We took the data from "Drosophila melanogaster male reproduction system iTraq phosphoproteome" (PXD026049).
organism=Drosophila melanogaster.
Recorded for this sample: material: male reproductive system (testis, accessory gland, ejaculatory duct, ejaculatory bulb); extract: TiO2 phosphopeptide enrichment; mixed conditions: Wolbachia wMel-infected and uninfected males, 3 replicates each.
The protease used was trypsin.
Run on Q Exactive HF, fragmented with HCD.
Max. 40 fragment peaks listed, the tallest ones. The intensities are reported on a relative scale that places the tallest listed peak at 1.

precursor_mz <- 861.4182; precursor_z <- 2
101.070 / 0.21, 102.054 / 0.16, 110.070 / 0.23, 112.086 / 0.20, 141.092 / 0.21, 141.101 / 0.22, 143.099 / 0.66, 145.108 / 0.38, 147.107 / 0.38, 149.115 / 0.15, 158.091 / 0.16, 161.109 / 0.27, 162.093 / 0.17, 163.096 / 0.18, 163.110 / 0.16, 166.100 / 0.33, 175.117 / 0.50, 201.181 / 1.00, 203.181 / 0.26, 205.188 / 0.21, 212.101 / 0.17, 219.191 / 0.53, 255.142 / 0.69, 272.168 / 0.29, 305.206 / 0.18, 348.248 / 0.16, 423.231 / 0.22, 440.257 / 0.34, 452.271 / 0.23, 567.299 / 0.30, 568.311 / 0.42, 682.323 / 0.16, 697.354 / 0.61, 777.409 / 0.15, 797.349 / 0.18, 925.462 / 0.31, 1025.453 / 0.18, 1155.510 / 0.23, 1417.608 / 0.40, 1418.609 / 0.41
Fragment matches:
101.07 Imm-Q
102.05 Imm-E
112.09 Imm-R-NH3
158.09 y1-NH3+
175.12 y1+
255.14 y2-NH3+
272.17 y2+
305.21 cleaved tag
423.23 y4-NH3+
440.26 y4+
452.27 b1+
567.30 b2+
568.31 y5+
682.32 b3+
697.35 y6+
797.35 b4+
925.46 y8+
1025.45 b6+
1155.51 y10+
Peptide: [iTRAQ8plex]-FDDDLDEQPAPR - firm
Molecular formula: C67[13C]7H112N19[15N]O27
Calculated monoisotopic mass: 1720.8211 Da
Precursor error: +0.4 ppm
Intensity explained: 46%
Bond coverage: 9 of 11
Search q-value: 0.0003
From protein: GH11711p (CG17093, Q9VKT1)
Organism: Drosophila melanogaster
Observed mass: 1720.822 Da